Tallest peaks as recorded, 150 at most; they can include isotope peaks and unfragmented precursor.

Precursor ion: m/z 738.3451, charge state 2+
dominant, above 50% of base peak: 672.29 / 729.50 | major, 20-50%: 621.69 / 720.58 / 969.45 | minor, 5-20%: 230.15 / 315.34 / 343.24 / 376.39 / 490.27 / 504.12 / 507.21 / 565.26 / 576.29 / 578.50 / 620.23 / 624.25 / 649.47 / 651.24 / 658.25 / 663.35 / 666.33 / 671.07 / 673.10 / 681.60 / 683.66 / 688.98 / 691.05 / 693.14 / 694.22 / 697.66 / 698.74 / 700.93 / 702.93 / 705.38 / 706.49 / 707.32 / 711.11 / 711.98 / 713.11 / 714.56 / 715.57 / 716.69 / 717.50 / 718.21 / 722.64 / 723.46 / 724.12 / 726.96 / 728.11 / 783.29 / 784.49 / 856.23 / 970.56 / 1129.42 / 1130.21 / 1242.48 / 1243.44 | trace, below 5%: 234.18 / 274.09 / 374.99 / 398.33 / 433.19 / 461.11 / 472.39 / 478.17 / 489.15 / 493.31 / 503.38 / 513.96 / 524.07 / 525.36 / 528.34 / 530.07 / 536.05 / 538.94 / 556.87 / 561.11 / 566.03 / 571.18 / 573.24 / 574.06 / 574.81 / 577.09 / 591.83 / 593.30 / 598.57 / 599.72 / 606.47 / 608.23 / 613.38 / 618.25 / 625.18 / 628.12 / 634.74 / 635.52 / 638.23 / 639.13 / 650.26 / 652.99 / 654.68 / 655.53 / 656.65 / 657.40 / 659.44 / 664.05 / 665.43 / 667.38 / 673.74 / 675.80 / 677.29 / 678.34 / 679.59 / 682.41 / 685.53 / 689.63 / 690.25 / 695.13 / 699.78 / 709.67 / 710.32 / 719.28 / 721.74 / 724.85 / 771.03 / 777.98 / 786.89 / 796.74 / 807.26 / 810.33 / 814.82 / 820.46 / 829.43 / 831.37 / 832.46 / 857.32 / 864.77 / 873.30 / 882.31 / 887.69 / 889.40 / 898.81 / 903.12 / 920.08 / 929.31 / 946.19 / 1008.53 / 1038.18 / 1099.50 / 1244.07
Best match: [TMT6plex]-DAGFYWC[Carbamidomethyl]LTN
Certainty: 99%
Mass error: +0.2 ppm; Cleavages seen: 5 of 9; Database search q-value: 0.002; Organism: Homo sapiens
Ions assigned: y4 at 507.21, y5 at 693.14, y6 at 856.23, b4 at 620.23, b5 at 783.29, b6 at 969.45, b7 at 1129.42, b8 at 1242.48, y4-H2O at 489.15, precursor-H2O 2+ at 729.50, b5 iso1 at 784.49, y6 iso1 at 857.32, b6 iso1 at 970.56, b8 iso1 at 1243.44

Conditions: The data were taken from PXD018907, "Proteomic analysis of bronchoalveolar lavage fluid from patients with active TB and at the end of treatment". Organism: Homo sapiens. The sample: material: bronchoalveolar lavage fluid supernatant; mixed groups: active TB pretreatment and end of treatment in one TMT set; extract: albumin and IgG depleted, C18 StageTip fractionated peptides; fraction: fraction 5. Protease: trypsin. Spectra were acquired by CID fragmentation; the instrument was Orbitrap Fusion Lumos. Fragment m/z values are accurate only to about 0.5.